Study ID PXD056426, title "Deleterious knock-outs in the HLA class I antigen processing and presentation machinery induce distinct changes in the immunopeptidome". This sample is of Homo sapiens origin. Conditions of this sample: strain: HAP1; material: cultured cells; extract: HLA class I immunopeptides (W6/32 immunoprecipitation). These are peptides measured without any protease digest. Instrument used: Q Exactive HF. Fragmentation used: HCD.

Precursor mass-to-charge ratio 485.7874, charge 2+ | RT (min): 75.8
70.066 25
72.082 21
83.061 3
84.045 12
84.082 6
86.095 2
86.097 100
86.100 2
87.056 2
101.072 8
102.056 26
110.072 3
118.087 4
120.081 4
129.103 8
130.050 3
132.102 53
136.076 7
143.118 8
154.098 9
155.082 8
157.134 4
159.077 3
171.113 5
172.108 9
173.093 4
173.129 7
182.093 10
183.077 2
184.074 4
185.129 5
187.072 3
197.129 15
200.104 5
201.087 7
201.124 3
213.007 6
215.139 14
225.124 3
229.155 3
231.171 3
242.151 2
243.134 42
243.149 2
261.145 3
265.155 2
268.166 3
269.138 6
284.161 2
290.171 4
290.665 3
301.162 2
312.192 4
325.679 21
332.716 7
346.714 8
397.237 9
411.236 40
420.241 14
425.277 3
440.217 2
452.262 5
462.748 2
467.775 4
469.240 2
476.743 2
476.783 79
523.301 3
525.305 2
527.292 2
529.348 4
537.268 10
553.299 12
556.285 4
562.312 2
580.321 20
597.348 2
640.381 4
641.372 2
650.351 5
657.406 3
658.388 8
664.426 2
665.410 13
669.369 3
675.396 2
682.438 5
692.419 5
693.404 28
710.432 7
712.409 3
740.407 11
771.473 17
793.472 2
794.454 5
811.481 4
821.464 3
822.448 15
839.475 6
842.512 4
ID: QAIRAGLEL
Confidence in the match: 99%
Chemical formula: C42H75N13O13 | Monoisotopic mass: 969.5607 Da | Precursor error: -0.5 ppm | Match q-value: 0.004 | From protein: Sister chromatid cohesion protein PDS5 homolog B (PDS5B, Q9NTI5) | Protein positions: 644-652 | Taxon: Homo sapiens | Order taken from the database: R4-G6
Fragment ions:
| m/z | ion |
|---|---|
| 132.10 | y_1 |
| 261.15 | y_2 |
| 658.39 | y_6 |
| 771.47 | y_7 |
| 842.51 | y_8 |
| 200.10 | b_2 |
| 597.35 | b_6 |
| 710.43 | b_7 |
| 839.48 | b_8 |
| 420.24 | b_8++ |
| 243.13 | y_2-H2O |
| 640.38 | y_6-H2O |
| 182.09 | b_2-H2O |
| 183.08 | b_2-NH3 |
| 452.26 | b_4-NH3 |
| 523.30 | b_5-NH3 |
| 580.32 | b_6-NH3 |
| 290.17 | b_6-H2O++ |
| 290.67 | b_6-NH3++ |
| 692.42 | b_7-H2O |
| 693.40 | b_7-NH3 |
| 346.71 | b_7-H2O++ |
| 821.46 | b_8-H2O |
| 822.45 | b_8-NH3 |
| 411.24 | b_8-H2O++ |
| 101.07 | a_1 |
| 172.11 | a_2 |
| 682.44 | a_7 |
| 811.48 | a_8 |
| 476.78 | parent-H2O++ |
| 143.12 | internal GL-CO |
| 157.13 | internal AI-CO |
| 171.11 | internal GL |
| 185.13 | internal AI |
| 242.15 | internal AGL |
| 84.05 | Imm-E-H2O |
| 86.10 | Imm-L/I |
| 102.06 | Imm-E |